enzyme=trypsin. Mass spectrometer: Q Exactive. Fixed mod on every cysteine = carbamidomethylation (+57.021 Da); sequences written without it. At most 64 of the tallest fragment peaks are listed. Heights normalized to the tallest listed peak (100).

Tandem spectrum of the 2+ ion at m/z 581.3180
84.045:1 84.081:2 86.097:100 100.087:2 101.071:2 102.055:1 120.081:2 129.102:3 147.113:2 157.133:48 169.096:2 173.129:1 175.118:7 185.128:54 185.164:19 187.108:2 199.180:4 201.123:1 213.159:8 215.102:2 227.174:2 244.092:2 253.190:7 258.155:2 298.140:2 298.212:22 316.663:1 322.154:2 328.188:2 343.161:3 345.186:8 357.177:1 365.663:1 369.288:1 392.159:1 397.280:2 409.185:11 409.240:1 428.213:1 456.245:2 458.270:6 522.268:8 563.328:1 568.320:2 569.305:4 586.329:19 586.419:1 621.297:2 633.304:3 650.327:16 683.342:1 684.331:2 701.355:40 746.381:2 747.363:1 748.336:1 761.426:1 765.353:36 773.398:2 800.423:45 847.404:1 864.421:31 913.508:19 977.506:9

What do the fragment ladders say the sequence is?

Precursor neutral mass is 1160.621 Da (m/z 581.3180, charge state 2+).

y ladder as read from the C-terminus, with water plus a proton (19.018) as the base:
y1 175.118: +156.100 = R
y2 322.154: +147.036 = M(+15.99)
y3 409.185: +87.031 = S
y4 522.268: +113.083 = L/I
y5 650.327: +128.059 = Q
y6 765.353: +115.026 = D
y7 864.421: +99.068 = V
y8 977.506: +113.085 = L/I
The last y ion falls 184.12 short of MH+, which corresponds to tentatively A + L/I, order unknown

The b series goes from the N-terminus, and its starting value is a proton (1.007):
b2 185.128: +184.121 = tentatively A + L/I, order unknown
b3 298.212: +113.084 = L/I
b4 397.280: +99.068 = V

Together the steps give [184.121]LVDQLSM[+15.9949]R, with each open stretch written as its mass. Each L may be isoleucine.

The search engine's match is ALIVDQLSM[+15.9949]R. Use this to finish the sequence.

The gap of 184.121 is AL, calculated 184.121.
Total: 1160.622 Da calculated, 1160.621 Da from the precursor.

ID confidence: 99%
Ions assigned:
mz,ion
175.118,y1+
322.154,y2+
409.185,y3+
522.268,y4+
650.327,y5+
765.353,y6+
864.421,y7+
977.506,y8+
185.128,b2+
298.212,b3+
397.280,b4+
258.155,y2-CH4SO+
345.186,y3-CH4SO+
392.159,y3-NH3+
458.270,y4-CH4SO+
586.329,y5-CH4SO+
633.304,y5-NH3+
316.663,y5-H2O++
701.355,y6-CH4SO+
800.423,y7-CH4SO+
913.508,y8-CH4SO+
157.133,a2+
369.288,a4+
173.129,LS-CO internal
185.164,IV-CO internal
187.108,VD-CO internal
199.180,LI-CO internal
201.123,LS internal
213.159,IV internal
215.102,VD internal
227.174,LI internal
244.092,DQ internal
328.188,IVD internal
343.161,VDQ internal
357.177,DQL internal
456.245,IVDQ internal
84.045,imm Q-NH3
86.097,imm L/I
101.071,imm Q